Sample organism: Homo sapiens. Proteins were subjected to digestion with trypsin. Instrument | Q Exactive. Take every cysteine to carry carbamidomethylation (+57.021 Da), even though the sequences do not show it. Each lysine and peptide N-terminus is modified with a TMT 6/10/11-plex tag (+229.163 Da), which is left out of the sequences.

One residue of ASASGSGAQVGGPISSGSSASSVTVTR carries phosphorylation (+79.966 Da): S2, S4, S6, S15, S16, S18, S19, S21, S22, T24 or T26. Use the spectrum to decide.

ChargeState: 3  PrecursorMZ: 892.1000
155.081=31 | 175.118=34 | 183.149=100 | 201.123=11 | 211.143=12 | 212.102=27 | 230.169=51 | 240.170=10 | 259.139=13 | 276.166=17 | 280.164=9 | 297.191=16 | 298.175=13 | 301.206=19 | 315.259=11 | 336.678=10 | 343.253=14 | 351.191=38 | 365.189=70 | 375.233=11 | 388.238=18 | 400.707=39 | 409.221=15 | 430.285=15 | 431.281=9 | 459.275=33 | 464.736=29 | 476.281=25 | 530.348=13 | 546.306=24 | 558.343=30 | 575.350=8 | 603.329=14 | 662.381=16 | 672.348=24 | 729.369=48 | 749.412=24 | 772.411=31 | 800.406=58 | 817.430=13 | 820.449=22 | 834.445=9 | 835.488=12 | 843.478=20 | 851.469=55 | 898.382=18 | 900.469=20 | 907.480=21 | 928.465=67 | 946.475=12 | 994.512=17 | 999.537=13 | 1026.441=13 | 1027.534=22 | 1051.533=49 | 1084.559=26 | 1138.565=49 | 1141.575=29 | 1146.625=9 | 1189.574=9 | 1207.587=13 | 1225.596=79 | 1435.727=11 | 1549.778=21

The peptide is ASASGS[Phospho]GAQVGGPISSGSSASSVTVTR, with the modification on S6. The signal assigned to b4+ at 546.306 and b5+ at 603.329 is compatible with S6 and not with S4. With the modification on S6 there is a fit to b2+ at 388.238, b3+ at 459.275 and b4+ at 546.306; with it on S2 there is not. Fits S6, not S15: b8+ at 898.382, y13+ at 1225.596 and y17+ at 1549.778.

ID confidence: 0.99
Ions assigned:
155.081 → internal GP
175.118 → y1+
183.149 → internal PI-CO
201.123 → internal IS
211.143 → internal PI
212.102 → internal GGP
230.169 → cleaved tag
259.139 → y2-NH3+
276.166 → y2+
280.164 → internal PIS-H2O
298.175 → internal PIS
301.206 → b1+
375.233 → y3+
388.238 → b2+
431.281 → a3+
459.275 → b3+
476.281 → y4+
546.306 → b4+
575.350 → y5+
603.329 → b5+
662.381 → y6+
672.348 → b6-H3PO4+
729.369 → b7-H3PO4+
749.412 → y7+
800.406 → b8-H3PO4+
820.449 → y8+
898.382 → b8+
907.480 → y9+
928.465 → b9-H3PO4+
994.512 → y10+
1026.441 → b9+
1027.534 → b10-H3PO4+
1051.533 → y11+
1084.559 → b11-H3PO4+
1138.565 → y12+
1141.575 → b12-H3PO4+
1207.587 → y13-H2O+
1225.596 → y13+
1435.727 → y15+
1549.778 → y17+